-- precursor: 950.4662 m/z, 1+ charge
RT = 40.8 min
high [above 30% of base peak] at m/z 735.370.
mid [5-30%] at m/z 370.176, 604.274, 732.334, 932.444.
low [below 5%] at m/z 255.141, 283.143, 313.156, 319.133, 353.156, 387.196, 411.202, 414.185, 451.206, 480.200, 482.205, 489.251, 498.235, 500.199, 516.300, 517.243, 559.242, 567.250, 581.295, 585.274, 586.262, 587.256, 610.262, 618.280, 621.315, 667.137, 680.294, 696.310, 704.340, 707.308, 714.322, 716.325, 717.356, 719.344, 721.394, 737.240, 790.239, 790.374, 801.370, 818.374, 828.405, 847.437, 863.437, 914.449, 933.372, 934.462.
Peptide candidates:
* SQPGQSFSI, 0.99
PTMs: none
Backbone bonds with an ion: 7 of 8
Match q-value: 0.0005
Protein: Cathepsin E (CTSE, P14091)
Organism: Homo sapiens
Observed mass: 949.459 Da
Stretches of unproven order: S8-I9
Marked peaks: [(735.37, "y7"), (604.27, "int PGQSFS"), (932.44, "precursor-H2O"), (732.33, "b7"), (370.18, "b4"), (714.32, "b7-H2O"), (283.14, "int QPG"), (517.24, "int PGQSF"), (717.36, "y7-H2O"), (704.34, "a7"), (621.32, "y6-NH3"), (567.25, "b6-H2O"), (498.24, "b5"), (585.27, "b6"), (801.37, "b8-H2O"), (411.20, "int QPGQ"), (581.30, "y5"), (313.16, "b3"), (353.16, "b4-NH3"), (863.44, "y8")]

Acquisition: Sample: Homo sapiens. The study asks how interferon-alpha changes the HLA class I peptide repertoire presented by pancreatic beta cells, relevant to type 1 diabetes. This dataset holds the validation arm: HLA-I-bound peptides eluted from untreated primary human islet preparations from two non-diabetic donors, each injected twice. Sample conditions: material: pancreatic islets; clinical group: non-diabetic donor; treatment: none (untreated); extract: HLA class I-bound peptides (W6/32 immunoprecipitation). The peptides were measured without protease digestion. The measurements were made on timsTOF SCP.